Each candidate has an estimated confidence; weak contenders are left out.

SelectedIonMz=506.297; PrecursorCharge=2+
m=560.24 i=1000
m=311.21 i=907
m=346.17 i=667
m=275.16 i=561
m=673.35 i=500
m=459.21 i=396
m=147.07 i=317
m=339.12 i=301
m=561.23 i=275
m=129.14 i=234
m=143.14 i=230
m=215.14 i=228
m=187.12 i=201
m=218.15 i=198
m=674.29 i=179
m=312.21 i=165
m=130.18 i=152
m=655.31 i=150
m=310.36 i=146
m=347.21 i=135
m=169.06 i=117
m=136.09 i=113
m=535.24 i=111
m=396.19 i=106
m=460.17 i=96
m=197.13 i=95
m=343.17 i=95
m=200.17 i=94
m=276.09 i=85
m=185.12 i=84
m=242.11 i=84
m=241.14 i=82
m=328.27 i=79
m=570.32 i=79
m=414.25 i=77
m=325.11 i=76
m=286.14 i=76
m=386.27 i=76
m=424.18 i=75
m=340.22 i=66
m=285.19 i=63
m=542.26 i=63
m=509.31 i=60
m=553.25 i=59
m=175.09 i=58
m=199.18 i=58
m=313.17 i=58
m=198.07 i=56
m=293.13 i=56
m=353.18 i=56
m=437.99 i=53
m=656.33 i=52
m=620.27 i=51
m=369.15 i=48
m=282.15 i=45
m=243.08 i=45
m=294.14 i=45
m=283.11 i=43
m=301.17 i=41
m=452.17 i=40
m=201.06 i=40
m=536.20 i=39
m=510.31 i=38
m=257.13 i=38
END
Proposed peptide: [Dehydrated]-EGGLLTLAGAK
Confidence: 0.99
Elemental formula: C45H78N12O14; Organism: Mus musculus; Observed mass: 1010.579 Da; Stretches of unproven order: E1-G2, G3-L4
Identified fragments:
147.07 → y1+
169.06 → b2+
200.17 → y2-H2O+
218.15 → y2+
257.13 → y3-H2O+
275.16 → y3+
339.12 → b4+
346.17 → y4+
424.18 → a5+
452.17 → b5+
459.21 → y5+
460.17 → y5+ 13C
535.24 → b6-H2O+
536.20 → b6-H2O+ 13C
542.26 → y6-H2O+
553.25 → b6+
560.24 → y6+
561.23 → y6+ 13C
673.35 → y7+
674.29 → y7+ 13C

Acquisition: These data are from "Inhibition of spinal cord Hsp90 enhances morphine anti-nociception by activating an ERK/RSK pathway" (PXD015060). Organism: Mus musculus. Sample conditions: material: spinal cord lysate; extract: SDS-PAGE gel slice, in-gel trypsin digest. MS used: Orbitrap Fusion Lumos. Fragments were measured at unit resolution, so match them within 0.5 m/z.